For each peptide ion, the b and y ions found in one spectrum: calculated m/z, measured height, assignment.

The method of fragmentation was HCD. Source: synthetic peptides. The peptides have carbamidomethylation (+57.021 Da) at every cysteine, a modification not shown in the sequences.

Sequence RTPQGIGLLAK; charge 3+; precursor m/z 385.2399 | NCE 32
  picco 147.113 int. 0.336 = y1
  picco 178.108 int. 0.025 = b3²⁺
  picco 218.150 int. 0.495 = y2
  picco 242.137 int. 0.109 = b4²⁺
  picco 258.156 int. 0.469 = b2
  picco 270.648 int. 0.087 = b5²⁺
  picco 331.234 int. 0.343 = y3
  picco 444.318 int. 0.079 = y4
  picco 483.267 int. 0.193 = b4
  picco 501.340 int. 0.826 = y5
  picco 540.289 int. 1.000 = b5
  picco 614.424 int. 0.066 = y6
  picco 653.373 int. 0.017 = b6
  picco 671.445 int. 0.226 = y7
  picco 710.394 int. 0.035 = b7
  picco 823.478 int. 0.017 = b8

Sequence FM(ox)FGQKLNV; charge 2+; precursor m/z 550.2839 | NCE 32
  picco 118.086 int. 0.090 = y1
  picco 232.129 int. 0.239 = y2
  picco 295.111 int. 1.000 = b2
  picco 345.213 int. 0.028 = y3
  picco 378.181 int. 0.095 = b6²⁺
  picco 403.232 int. 0.014 = y7²⁺
  picco 434.723 int. 0.026 = b7²⁺
  picco 442.180 int. 0.097 = b3
  picco 473.308 int. 0.259 = y4
  picco 476.750 int. 0.062 = y8²⁺
  picco 491.744 int. 0.059 = b8²⁺
  picco 499.201 int. 0.034 = b4
  picco 601.367 int. 0.074 = y5
  picco 627.260 int. 0.104 = b5
  picco 658.388 int. 0.409 = y6
  picco 755.354 int. 0.084 = b6
  picco 805.457 int. 0.896 = y7
  picco 868.439 int. 0.120 = b7
  picco 952.492 int. 0.088 = y8
  picco 982.482 int. 0.057 = b8

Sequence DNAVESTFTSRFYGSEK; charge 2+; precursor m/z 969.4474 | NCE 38
  picco 147.113 int. 0.110 = y1
  picco 230.077 int. 1.000 = b2
  picco 276.155 int. 0.030 = y2
  picco 301.114 int. 0.643 = b3
  picco 363.187 int. 0.030 = y3
  picco 400.183 int. 0.049 = b4
  picco 420.209 int. 0.089 = y4
  picco 583.272 int. 0.048 = y5
  picco 730.341 int. 0.052 = y6
  picco 973.474 int. 0.043 = y8
  picco 1074.521 int. 0.065 = y9
  picco 1208.554 int. 0.018 = b11
  picco 1221.590 int. 0.089 = y10
  picco 1322.638 int. 0.065 = y11
  picco 1409.670 int. 0.140 = y12
  picco 1538.712 int. 0.143 = y13
  picco 1637.781 int. 0.040 = y14

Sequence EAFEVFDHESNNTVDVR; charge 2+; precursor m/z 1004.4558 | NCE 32
  picco 175.119 int. 0.147 = y1
  picco 201.087 int. 0.121 = b2
  picco 274.187 int. 1.000 = y2
  picco 348.155 int. 0.158 = b3
  picco 389.214 int. 0.098 = y3
  picco 477.198 int. 0.200 = b4
  picco 488.283 int. 0.027 = y4
  picco 576.266 int. 0.069 = b5
  picco 585.779 int. 0.088 = y10²⁺
  picco 589.330 int. 0.040 = y5
  picco 643.292 int. 0.056 = y11²⁺
  picco 703.373 int. 0.044 = y6
  picco 716.826 int. 0.103 = y12²⁺
  picco 723.335 int. 0.018 = b6
  picco 766.360 int. 0.130 = y13²⁺
  picco 817.416 int. 0.055 = y7
  picco 830.882 int. 0.056 = y14²⁺
  picco 838.362 int. 0.029 = b7
  picco 904.448 int. 0.385 = y8
  picco 939.935 int. 0.056 = y16²⁺
  picco 975.421 int. 0.063 = b8
  picco 1033.491 int. 0.281 = y9
  picco 1104.463 int. 0.074 = b9
  picco 1170.550 int. 0.366 = y10
  picco 1191.495 int. 0.015 = b10
  picco 1285.577 int. 0.257 = y11
  picco 1305.538 int. 0.024 = b11
  picco 1419.581 int. 0.017 = b12
  picco 1432.645 int. 0.402 = y12
  picco 1531.714 int. 0.093 = y13
  picco 1660.756 int. 0.033 = y14
  picco 1734.724 int. 0.097 = b15
  picco 1833.793 int. 0.013 = b16

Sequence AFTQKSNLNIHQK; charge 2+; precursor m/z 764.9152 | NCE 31
  picco 147.113 int. 0.126 = y1
  picco 219.113 int. 0.477 = b2
  picco 275.171 int. 0.301 = y2
  picco 320.160 int. 0.202 = b3
  picco 412.230 int. 0.491 = y3
  picco 525.314 int. 0.131 = y4
  picco 541.309 int. 0.152 = y9²⁺
  picco 605.339 int. 0.201 = y10²⁺
  picco 627.833 int. 0.200 = b11²⁺
  picco 639.357 int. 0.201 = y5
  picco 655.862 int. 0.672 = y11²⁺
  picco 663.346 int. 0.138 = b6
  picco 691.862 int. 0.330 = b12²⁺
  picco 729.397 int. 0.262 = y12²⁺
  picco 866.484 int. 0.215 = y7
  picco 953.516 int. 1.000 = y8
  picco 1081.611 int. 0.459 = y9
  picco 1254.659 int. 0.378 = b11
  picco 1310.718 int. 0.178 = y11

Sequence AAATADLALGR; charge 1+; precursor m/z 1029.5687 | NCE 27
  picco 175.119 int. 0.100 = y1
  picco 232.140 int. 0.031 = y2
  picco 315.166 int. 0.024 = b4
  picco 416.262 int. 0.064 = y4
  picco 501.230 int. 0.054 = b6
  picco 529.346 int. 1.000 = y5
  picco 614.314 int. 0.099 = b7
  picco 644.373 int. 0.051 = y6
  picco 685.352 int. 0.140 = b8
  picco 798.436 int. 0.071 = b9
  picco 887.495 int. 0.041 = y9

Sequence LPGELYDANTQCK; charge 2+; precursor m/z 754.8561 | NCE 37
  picco 147.113 int. 0.177 = y1
  picco 211.144 int. 0.224 = b2
  picco 268.166 int. 0.131 = b3
  picco 307.143 int. 0.987 = y2
  picco 397.208 int. 1.000 = b4
  picco 435.202 int. 0.225 = y3
  picco 510.292 int. 0.061 = b5
  picco 536.250 int. 0.512 = y4
  picco 650.293 int. 0.334 = y5
  picco 673.356 int. 0.019 = b6
  picco 698.314 int. 0.178 = y12²⁺
  picco 721.330 int. 0.626 = y6
  picco 788.383 int. 0.071 = b7
  picco 836.357 int. 0.701 = y7
  picco 859.420 int. 0.025 = b8
  picco 973.463 int. 0.033 = b9
  picco 999.420 int. 0.788 = y8
  picco 1112.504 int. 0.315 = y9
  picco 1241.547 int. 0.104 = y10
  picco 1298.568 int. 0.384 = y11
  picco 1395.621 int. 0.075 = y12

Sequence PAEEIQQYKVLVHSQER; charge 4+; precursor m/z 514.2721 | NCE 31
  picco 169.097 int. 0.570 = b2
  picco 175.119 int. 0.604 = y1
  picco 298.140 int. 0.209 = b3
  picco 328.659 int. 0.472 = y5²⁺
  picco 378.193 int. 0.111 = y6²⁺
  picco 420.235 int. 0.112 = y10³⁺
  picco 427.182 int. 0.299 = b4
  picco 432.220 int. 0.215 = y3
  picco 434.735 int. 0.147 = y7²⁺
  picco 484.270 int. 0.307 = y8²⁺
  picco 505.607 int. 0.064 = y12³⁺
  picco 512.612 int. 0.083 = b13³⁺
  picco 519.252 int. 0.890 = y4
  picco 540.266 int. 0.325 = b5
  picco 543.302 int. 0.327 = y13³⁺
  picco 548.317 int. 0.415 = y9²⁺
  picco 584.309 int. 0.072 = b15³⁺
  picco 586.316 int. 0.309 = y14³⁺
  picco 593.809 int. 0.257 = b10²⁺
  picco 629.330 int. 0.909 = y15³⁺
  picco 629.849 int. 0.350 = y10²⁺
  picco 650.351 int. 0.135 = b11²⁺
  picco 653.009 int. 1.000 = y16³⁺
  picco 656.311 int. 0.687 = y5
  picco 668.325 int. 0.168 = b6
  picco 693.878 int. 0.279 = y11²⁺
  picco 755.379 int. 0.219 = y6
  picco 757.907 int. 0.212 = y12²⁺
  picco 814.449 int. 0.150 = y13²⁺
  picco 868.464 int. 0.151 = y7
  picco 878.971 int. 0.240 = y14²⁺
  picco 967.532 int. 0.099 = y8

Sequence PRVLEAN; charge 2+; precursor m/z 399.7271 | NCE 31
  picco 133.061 int. 0.835 = y1
  picco 204.098 int. 0.117 = y2
  picco 233.660 int. 0.092 = b4²⁺
  picco 254.161 int. 0.218 = b2
  picco 298.182 int. 0.246 = b5²⁺
  picco 333.700 int. 0.128 = b6²⁺
  picco 353.230 int. 0.143 = b3
  picco 466.314 int. 0.405 = b4
  picco 595.356 int. 1.000 = b5
  picco 666.393 int. 0.485 = b6

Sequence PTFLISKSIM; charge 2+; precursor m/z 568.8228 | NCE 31
  picco 150.058 int. 0.464 = y1
  picco 199.108 int. 1.000 = b2
  picco 263.142 int. 0.149 = y2
  picco 346.176 int. 0.635 = b3
  picco 350.174 int. 0.039 = y3
  picco 437.755 int. 0.194 = b8²⁺
  picco 459.260 int. 0.615 = b4
  picco 478.269 int. 0.274 = y4
  picco 494.297 int. 0.062 = b9²⁺
  picco 565.301 int. 0.812 = y5
  picco 572.344 int. 0.263 = b5
  picco 659.376 int. 0.149 = b6
  picco 678.385 int. 0.681 = y6
  picco 787.471 int. 0.143 = b7
  picco 791.470 int. 0.466 = y7
  picco 874.503 int. 0.330 = b8
  picco 938.538 int. 0.519 = y8
  picco 987.587 int. 0.045 = b9
  picco 1039.586 int. 0.274 = y9

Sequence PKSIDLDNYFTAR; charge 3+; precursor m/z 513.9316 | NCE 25
  picco 174.106 int. 0.012 = y3²⁺
  picco 175.119 int. 0.035 = y1
  picco 226.155 int. 0.043 = b2
  picco 246.156 int. 0.071 = y2
  picco 247.640 int. 0.088 = y4²⁺
  picco 271.153 int. 0.017 = b5²⁺
  picco 313.187 int. 0.007 = b3
  picco 327.695 int. 0.039 = b6²⁺
  picco 329.171 int. 0.076 = y5²⁺
  picco 347.204 int. 0.559 = y3
  picco 385.208 int. 0.154 = b7²⁺
  picco 386.193 int. 0.033 = y6²⁺
  picco 426.271 int. 0.016 = b4
  picco 442.230 int. 0.098 = b8²⁺
  picco 443.706 int. 0.009 = y7²⁺
  picco 494.272 int. 1.000 = y4
  picco 500.248 int. 0.016 = y8²⁺
  picco 523.761 int. 0.077 = b9²⁺
  picco 541.298 int. 0.080 = b5
  picco 557.762 int. 0.006 = y9²⁺
  picco 597.295 int. 0.016 = b10²⁺
  picco 647.819 int. 0.005 = b11²⁺
  picco 654.382 int. 0.048 = b6
  picco 657.336 int. 0.223 = y5
  picco 721.867 int. 0.010 = y12²⁺
  picco 769.409 int. 0.096 = b7
  picco 771.378 int. 0.121 = y6
  picco 883.452 int. 0.161 = b8
  picco 886.405 int. 0.034 = y7
  picco 999.489 int. 0.005 = y8
  picco 1046.515 int. 0.050 = b9